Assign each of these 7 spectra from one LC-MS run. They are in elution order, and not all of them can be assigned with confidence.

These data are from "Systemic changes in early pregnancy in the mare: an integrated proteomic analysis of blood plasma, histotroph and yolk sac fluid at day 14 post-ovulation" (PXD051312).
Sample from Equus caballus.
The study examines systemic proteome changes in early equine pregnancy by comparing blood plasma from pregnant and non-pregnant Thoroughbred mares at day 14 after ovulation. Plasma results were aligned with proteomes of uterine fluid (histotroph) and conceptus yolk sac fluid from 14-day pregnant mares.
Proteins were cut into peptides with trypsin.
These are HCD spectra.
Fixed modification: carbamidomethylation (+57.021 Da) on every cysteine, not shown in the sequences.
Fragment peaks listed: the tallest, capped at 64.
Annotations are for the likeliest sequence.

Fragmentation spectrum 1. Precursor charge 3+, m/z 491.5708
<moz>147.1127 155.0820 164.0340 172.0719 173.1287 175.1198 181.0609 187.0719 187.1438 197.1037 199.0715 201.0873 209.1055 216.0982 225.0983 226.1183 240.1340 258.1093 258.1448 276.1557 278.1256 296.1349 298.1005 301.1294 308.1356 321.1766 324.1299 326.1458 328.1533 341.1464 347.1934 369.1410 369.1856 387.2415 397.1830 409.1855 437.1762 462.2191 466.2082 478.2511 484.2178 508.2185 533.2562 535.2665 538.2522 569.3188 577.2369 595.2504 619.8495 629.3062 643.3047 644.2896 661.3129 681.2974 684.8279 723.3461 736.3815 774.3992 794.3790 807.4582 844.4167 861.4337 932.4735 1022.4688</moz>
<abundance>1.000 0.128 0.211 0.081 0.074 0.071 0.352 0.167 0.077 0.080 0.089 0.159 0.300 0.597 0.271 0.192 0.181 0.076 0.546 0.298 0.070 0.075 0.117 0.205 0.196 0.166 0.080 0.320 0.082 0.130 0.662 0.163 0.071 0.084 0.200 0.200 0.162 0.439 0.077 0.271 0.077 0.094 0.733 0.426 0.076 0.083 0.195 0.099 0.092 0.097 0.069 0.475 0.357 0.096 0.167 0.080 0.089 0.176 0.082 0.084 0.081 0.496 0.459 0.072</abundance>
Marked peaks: 147.11 (y1) | 276.16 (y2) | 347.19 (y3) | 462.22 (y4) | 533.26 (y5) | 661.31 (y6) | 774.40 (y7) | 861.43 (y8) | 932.47 (y9) | 535.27 (y10^2) | 629.31 (y12^2) | 216.10 (b2) | 258.14 (y2-H2O) | 643.30 (y6-H2O) | 644.29 (y6-NH3) | 684.83 (y13-NH3^2) | 199.07 (b2-NH3) | 595.25 (b6-NH3) | 681.30 (b7-H2O) | 794.38 (b8-H2O) | 187.07 (int AD) | 197.10 (int SH-CO) | 201.09 (int AE) | 209.11 (int HA) | 225.10 (int SH) | 258.11 (int ADA) | 278.13 (int SHA-H2O) | 296.13 (int SHA) | 308.14 (int TSH-H2O) | 326.15 (int TSH) | 397.18 (int TSHA)
Call: SQTSHASLQADAEK
Confidence: likely
Precursor neutral mass: 1471.691 Da

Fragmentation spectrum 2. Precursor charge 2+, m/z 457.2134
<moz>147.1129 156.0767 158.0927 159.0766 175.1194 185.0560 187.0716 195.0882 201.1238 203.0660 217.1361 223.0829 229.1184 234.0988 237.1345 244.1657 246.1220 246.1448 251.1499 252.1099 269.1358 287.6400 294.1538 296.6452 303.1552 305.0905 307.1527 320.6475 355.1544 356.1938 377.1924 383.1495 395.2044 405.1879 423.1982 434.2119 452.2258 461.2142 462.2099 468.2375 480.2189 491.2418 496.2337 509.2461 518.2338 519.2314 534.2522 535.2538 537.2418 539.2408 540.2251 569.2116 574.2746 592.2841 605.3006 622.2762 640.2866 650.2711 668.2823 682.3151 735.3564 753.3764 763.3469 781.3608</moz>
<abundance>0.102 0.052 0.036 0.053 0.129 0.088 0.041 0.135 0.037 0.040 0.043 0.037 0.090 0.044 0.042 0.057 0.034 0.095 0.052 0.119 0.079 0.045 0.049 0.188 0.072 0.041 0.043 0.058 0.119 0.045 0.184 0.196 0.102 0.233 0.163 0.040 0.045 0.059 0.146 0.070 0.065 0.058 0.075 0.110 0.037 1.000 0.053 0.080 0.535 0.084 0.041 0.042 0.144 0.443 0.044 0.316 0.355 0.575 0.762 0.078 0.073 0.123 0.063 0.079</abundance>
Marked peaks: 246.14 (y2) | 434.21 (y4) | 187.07 (b2) | 423.20 (b4) | 480.22 (b5) | 537.24 (b6) | 668.28 (b7) | 781.36 (b8) | 229.12 (y2-NH3) | 405.19 (b4-H2O) | 462.21 (b5-H2O) | 519.23 (b6-H2O) | 650.27 (b7-H2O) | 159.08 (a2) | 395.20 (a4) | 452.23 (a5) | 509.25 (a6) | 640.29 (a7) | 753.38 (a8) | 195.09 (int HG) | 237.13 (int VH) | 252.11 (int HGG) | 294.15 (int GVH) | 383.15 (int HGGM)
Call: EGVHGGMIN
Confidence: near certain
Modified residues: none | Precursor neutral mass: 912.412 Da | Termini: one end was not made by the enzyme | Stretches of unproven order: E1-G2, V3-H4

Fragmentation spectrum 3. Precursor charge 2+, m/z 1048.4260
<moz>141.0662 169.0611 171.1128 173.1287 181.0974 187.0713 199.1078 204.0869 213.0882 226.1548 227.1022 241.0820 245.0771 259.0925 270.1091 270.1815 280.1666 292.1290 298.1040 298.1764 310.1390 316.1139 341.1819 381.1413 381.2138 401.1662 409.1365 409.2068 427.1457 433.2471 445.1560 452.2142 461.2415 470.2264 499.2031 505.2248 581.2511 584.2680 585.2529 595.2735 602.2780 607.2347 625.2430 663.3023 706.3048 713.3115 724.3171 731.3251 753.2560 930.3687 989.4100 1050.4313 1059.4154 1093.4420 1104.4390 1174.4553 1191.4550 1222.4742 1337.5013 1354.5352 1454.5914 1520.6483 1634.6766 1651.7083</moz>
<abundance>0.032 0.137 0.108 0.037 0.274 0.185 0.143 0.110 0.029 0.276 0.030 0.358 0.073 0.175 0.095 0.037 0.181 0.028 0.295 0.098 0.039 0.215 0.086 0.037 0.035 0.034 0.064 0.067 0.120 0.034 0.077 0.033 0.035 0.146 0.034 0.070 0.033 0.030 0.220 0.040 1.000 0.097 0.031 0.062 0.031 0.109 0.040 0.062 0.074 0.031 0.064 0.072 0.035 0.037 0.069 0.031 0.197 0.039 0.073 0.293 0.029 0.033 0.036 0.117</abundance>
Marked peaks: 505.22 (y4) | 602.28 (y5) | 731.33 (y6) | 989.41 (y8) | 1104.44 (y9) | 1191.46 (y10) | 1354.54 (y11) | 1651.71 (y14) | 187.07 (b2) | 316.11 (b3) | 445.16 (b4) | 245.08 (y2-NH3) | 584.27 (y5-H2O) | 585.25 (y5-NH3) | 713.31 (y6-H2O) | 1174.46 (y10-NH3) | 1337.50 (y11-NH3) | 1634.68 (y14-NH3) | 169.06 (b2-H2O) | 298.10 (b3-H2O) | 427.15 (b4-H2O) | 625.24 (b6-H2O) | 724.32 (b7-H2O) | 171.11 (int PT-CO) | 181.10 (int PT-H2O) | 199.11 (int PT) | 226.15 (int PK) | 227.10 (int EP) | 241.08 (int EE-H2O) | 259.09 (int EE) | 280.17 (int PTV-H2O) | 298.18 (int PTV) | 341.18 (int PKD) | 461.24 (int PTVY) | 470.23 (int EPKD) | 663.30 (int PTVYSD)
Call: EGEEPTVYSDEEEPKDEN
Confidence: near certain
Modified residues: none | Precursor neutral mass: 2094.837 Da | Termini: one end was not made by the enzyme | Stretches of unproven order: E1-G2, P5-V7, K15-N18

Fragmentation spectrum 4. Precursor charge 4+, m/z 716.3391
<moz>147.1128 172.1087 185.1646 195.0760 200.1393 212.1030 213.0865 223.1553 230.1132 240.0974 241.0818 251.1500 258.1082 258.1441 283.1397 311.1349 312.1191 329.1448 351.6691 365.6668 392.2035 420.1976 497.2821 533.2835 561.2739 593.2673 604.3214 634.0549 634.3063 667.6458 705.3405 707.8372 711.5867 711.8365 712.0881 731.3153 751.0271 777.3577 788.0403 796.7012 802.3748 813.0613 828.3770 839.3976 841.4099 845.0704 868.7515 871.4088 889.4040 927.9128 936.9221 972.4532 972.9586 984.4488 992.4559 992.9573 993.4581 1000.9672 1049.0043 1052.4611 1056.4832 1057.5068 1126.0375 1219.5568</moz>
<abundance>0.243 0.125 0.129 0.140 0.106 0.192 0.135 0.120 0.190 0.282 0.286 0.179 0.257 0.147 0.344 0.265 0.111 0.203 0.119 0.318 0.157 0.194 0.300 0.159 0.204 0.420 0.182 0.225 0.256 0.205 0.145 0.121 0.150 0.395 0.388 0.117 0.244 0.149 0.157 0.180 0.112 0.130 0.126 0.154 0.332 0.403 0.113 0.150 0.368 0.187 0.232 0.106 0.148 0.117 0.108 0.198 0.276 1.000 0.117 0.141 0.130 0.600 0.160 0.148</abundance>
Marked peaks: 147.11 (y1) | 841.41 (y14^2) | 561.27 (y14^3) | 972.45 (y16^2) | 1000.97 (y17^2) | 667.65 (y17^3) | 1057.51 (y18^2) | 705.34 (y18^3) | 1126.04 (y19^2) | 751.03 (y19^3) | 845.07 (y22^3) | 634.05 (y22^4) | 868.75 (y23^3) | 258.11 (b2) | 329.14 (b3) | 258.14 (y2-H2O) | 992.46 (y17-NH3^2) | 240.10 (b2-H2O) | 241.08 (b2-NH3) | 311.13 (b3-H2O) | 312.12 (b3-NH3) | 593.27 (b6-H2O) | 731.32 (b7-NH3) | 365.67 (b7-H2O^2) | 828.38 (b15-H2O^2) | 230.11 (a2) | 711.59 (parent-H2O^4) | 711.84 (parent-NH3^4) | 212.10 (int NP) | 223.16 (int HL-CO) | 251.15 (int HL) | 283.14 (int PGQ) | 420.20 (int PGQH) | 533.28 (int PGQHL) | 634.31 (y22^4 isotope) | 712.09 (parent-NH3^4 isotope) | 972.96 (y16^2 isotope) | 992.96 (y17-NH3^2 isotope) | 993.46 (y17-NH3^2 2nd isotope)
Call: QEAPGQHLGFDYSRSGNPTRNCLEK as its M+1 isotope
Confidence: very likely
Modified residues: only the fixed ones | Species: Equus caballus | Precursor neutral mass: 2861.327 Da (M+1 peak) | Stretches of unproven order: Q1-E2, P4-Q6, F10-D11, Y12-E24

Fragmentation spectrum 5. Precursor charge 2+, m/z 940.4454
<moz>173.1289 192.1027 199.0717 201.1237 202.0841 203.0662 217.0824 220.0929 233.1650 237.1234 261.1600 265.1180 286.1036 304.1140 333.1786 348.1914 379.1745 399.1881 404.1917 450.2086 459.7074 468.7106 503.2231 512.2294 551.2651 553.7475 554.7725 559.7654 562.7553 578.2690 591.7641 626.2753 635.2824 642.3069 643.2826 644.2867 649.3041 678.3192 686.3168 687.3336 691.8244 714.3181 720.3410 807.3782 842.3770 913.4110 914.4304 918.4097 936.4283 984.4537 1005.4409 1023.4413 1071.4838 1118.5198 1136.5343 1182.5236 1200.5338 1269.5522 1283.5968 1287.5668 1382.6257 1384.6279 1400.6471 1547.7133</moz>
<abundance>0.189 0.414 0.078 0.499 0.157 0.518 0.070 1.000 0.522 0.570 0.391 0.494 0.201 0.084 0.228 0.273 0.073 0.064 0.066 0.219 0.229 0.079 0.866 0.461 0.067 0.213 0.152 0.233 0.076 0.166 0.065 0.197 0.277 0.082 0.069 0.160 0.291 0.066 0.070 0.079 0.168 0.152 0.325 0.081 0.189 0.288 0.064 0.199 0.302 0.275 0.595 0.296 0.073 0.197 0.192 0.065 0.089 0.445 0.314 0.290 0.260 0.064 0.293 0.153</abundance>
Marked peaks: 220.09 (y2) | 333.18 (y3) | 265.12 (b2) | 643.28 (b6) | 714.32 (b7) | 842.38 (b9) | 913.41 (b10) | 984.45 (b11) | 1071.48 (b12) | 1200.53 (b13) | 1287.57 (b14) | 644.29 (b14^2) | 1400.65 (b15) | 1547.71 (b16) | 202.08 (y2-H2O) | 203.07 (y2-NH3) | 1182.52 (b13-H2O) | 591.76 (b13-H2O^2) | 1269.55 (b14-H2O) | 635.28 (b14-H2O^2) | 1382.63 (b15-H2O) | 691.82 (b15-H2O^2) | 237.12 (a2) | 173.13 (int SL-CO) | 199.07 (int SE-H2O) | 201.12 (int SL) | 217.08 (int SE) | 233.17 (int LF-CO) | 261.16 (int LF) | 286.10 (int SES-H2O) | 304.11 (int SES) | 348.19 (int SLF) | 379.17 (int PSGH) | 450.21 (int PSGHA)
Call: YTPSGHAGAAASESLFISN
Confidence: near certain
Modified residues: none | Species: Equus caballus | Precursor neutral mass: 1878.876 Da | Termini: one end was not made by the enzyme | Stretches of unproven order: Y1-T2, P3-H6, G8-A9, S18-N19

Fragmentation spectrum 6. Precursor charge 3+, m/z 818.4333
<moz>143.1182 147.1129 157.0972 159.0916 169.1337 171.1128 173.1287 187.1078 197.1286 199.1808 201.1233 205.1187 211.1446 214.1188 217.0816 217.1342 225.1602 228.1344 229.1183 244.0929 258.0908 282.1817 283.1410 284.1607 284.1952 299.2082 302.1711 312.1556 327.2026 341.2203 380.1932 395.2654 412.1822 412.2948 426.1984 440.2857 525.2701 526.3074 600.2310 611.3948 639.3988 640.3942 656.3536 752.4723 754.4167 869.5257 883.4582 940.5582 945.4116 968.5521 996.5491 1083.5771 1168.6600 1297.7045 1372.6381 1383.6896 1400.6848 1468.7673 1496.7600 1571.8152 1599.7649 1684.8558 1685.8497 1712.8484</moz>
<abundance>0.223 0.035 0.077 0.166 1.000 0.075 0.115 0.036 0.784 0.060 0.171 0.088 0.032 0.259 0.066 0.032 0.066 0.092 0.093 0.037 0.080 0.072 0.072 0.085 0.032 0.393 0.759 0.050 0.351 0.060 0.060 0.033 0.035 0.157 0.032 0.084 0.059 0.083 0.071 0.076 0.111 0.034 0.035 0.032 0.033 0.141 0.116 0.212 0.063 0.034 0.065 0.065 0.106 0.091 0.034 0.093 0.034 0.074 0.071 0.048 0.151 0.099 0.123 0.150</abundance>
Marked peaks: 205.12 (y2) | 302.17 (y3) | 869.53 (y8) | 940.56 (y9) | 1168.66 (y11) | 1297.70 (y12) | 157.10 (b2) | 214.12 (b3) | 327.20 (b4) | 440.29 (b5) | 656.35 (b7) | 187.11 (y2-H2O) | 284.16 (y3-H2O) | 299.21 (a4) | 412.29 (a5) | 284.20 (int GII) | 341.22 (int LNI)
Call: GVGIISEGNETVEDIAARLNIPVS
Confidence: very likely
Modified residues: none | Precursor neutral mass: 2452.278 Da | Termini: one end was not made by the enzyme | Stretches of unproven order: G1-V2, S6-E7, G8-V12, D14-I15, A17-I21, V23-S24

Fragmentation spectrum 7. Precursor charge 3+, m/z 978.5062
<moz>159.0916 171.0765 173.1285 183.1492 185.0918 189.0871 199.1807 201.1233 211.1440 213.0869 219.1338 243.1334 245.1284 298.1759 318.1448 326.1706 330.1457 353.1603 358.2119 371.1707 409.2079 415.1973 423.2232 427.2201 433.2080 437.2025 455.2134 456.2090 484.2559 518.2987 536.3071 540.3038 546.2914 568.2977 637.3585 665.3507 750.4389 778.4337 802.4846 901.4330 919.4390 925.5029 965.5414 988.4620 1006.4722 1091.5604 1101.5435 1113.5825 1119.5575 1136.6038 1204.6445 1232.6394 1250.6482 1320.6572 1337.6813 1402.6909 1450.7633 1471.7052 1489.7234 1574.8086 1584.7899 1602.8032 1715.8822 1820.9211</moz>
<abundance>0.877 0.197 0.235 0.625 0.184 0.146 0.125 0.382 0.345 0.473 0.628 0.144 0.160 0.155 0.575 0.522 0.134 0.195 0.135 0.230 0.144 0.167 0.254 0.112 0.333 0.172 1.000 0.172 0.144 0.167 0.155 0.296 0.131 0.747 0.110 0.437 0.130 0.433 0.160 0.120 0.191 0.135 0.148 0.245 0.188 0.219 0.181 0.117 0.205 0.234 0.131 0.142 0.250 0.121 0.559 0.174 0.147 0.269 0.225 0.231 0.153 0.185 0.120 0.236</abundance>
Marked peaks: 219.13 (y2) | 802.48 (y7) | 965.54 (y8) | 1136.60 (y10) | 1250.65 (y11) | 1337.68 (y12) | 1450.76 (y13) | 1820.92 (y16) | 189.09 (b2) | 433.21 (b4) | 546.29 (b5) | 1113.58 (b10) | 201.12 (y2-H2O) | 1232.64 (y11-H2O) | 1320.66 (y12-NH3) | 171.08 (b2-H2O) | 318.14 (b3-H2O) | 415.20 (b4-H2O) | 518.30 (a5) | 298.18 (int LPS) | 326.17 (int LPD) | 353.16 (int PSW-H2O) | 358.21 (int FPL) | 371.17 (int PSW) | 423.22 (int PLPD) | 427.22 (int ELPS) | 455.21 (int PDLE) | 484.26 (int LPSW) | 536.31 (int PLPDL) | 568.30 (int PDLEL) | 665.35 (int PLPDLE) | 159.09 (immonium W)
Call: STFPLPDLELPSWLSNGNYRVQSILS
Confidence: very likely
Modified residues: none | Species: Equus caballus | Precursor neutral mass: 2932.497 Da | Termini: one end was not made by the enzyme | Stretches of unproven order: S1-T2, F3-P4, P6-L10, P11-W13, G17-N18, R20-I24, L25-S26